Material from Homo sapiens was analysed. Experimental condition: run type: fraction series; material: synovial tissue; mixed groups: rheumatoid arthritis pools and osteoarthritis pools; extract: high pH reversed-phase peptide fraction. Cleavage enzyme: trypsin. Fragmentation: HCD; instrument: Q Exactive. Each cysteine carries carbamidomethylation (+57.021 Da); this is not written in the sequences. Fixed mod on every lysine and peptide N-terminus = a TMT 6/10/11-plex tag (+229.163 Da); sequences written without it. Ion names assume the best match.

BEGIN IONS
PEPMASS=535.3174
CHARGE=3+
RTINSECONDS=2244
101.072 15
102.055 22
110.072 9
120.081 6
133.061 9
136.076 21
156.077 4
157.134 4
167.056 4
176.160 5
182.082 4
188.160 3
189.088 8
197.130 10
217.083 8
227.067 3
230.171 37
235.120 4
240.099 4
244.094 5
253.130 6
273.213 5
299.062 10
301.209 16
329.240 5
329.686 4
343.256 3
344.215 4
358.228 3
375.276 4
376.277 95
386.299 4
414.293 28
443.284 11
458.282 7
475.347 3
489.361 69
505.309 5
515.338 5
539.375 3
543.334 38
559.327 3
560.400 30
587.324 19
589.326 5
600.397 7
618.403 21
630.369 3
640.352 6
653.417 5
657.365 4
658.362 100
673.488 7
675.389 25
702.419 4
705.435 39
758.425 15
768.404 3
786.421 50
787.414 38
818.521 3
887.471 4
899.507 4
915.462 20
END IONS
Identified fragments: Q immonium = 101.07, E immonium = 102.06, int SE-CO = 189.09, int SE = 217.08, cleaved tag = 230.17, int DQ = 244.09, a1 = 273.21, b1 = 301.21, y4-H2O²⁺ = 344.22, y1 = 376.28, a2 = 386.30, b2 = 414.29, y2 = 489.36, a3 = 515.34, b3 = 543.33, y3-H2O = 600.40, y3 = 618.40, a4 = 630.37, b4-H2O = 640.35, b4 = 658.36, y4 = 705.44, a5 = 758.43, b5-H2O = 768.40, b5 = 786.42, y5 = 818.52, b6 = 899.51
Candidates:
1. ALEDQLSEIK - 0.99
Modified residues: only the fixed ones
Calculated monoisotopic mass: 1602.9234 Da
Error: +4.3 ppm
Matched intensity: 66%
Cleavages seen: 9 of 9
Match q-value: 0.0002
Protein's organism: Homo sapiens
Order not shown by the fragments: none